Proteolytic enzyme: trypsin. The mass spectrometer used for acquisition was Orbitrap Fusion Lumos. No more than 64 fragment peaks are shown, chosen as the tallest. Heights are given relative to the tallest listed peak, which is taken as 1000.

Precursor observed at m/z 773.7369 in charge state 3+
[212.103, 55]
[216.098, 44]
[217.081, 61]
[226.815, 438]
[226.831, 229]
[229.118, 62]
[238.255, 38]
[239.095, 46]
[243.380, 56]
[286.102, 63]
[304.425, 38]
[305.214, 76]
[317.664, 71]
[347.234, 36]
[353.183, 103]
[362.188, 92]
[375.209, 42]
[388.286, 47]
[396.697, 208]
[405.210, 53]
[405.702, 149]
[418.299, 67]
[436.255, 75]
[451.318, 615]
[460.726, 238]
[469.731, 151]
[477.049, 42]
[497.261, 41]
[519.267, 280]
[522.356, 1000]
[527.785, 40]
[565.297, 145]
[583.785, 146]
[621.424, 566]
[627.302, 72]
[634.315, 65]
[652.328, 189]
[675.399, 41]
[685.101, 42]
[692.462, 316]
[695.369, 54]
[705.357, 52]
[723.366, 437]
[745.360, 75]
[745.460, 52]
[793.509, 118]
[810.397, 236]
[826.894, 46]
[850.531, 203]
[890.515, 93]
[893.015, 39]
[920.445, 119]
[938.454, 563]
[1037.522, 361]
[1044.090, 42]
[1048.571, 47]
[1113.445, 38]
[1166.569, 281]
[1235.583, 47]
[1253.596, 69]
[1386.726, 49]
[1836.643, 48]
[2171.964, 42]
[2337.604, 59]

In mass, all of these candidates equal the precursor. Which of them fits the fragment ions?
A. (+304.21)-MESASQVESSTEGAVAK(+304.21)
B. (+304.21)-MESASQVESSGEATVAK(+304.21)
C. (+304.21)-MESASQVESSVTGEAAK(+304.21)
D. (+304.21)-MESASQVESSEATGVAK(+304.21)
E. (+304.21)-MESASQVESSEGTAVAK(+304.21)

Best fit: E

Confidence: 99%
Peak labels: 451.318 -> y1, 522.356 -> y2, 621.424 -> y3, 692.462 -> y4, 793.509 -> y5, 850.531 -> y6, 436.255 -> b1, 565.297 -> b2, 652.328 -> b3, 723.366 -> b4, 810.397 -> b5, 938.454 -> b6, 1037.522 -> b7, 1166.569 -> b8, 1253.596 -> b9, 634.315 -> b3-H2O, 705.357 -> b4-H2O, 920.445 -> b6-H2O, 1235.583 -> b9-H2O, 695.369 -> a4, 216.098 -> int SQ, 217.081 -> int ES, 229.118 -> int VE, 305.214 -> cleaved tag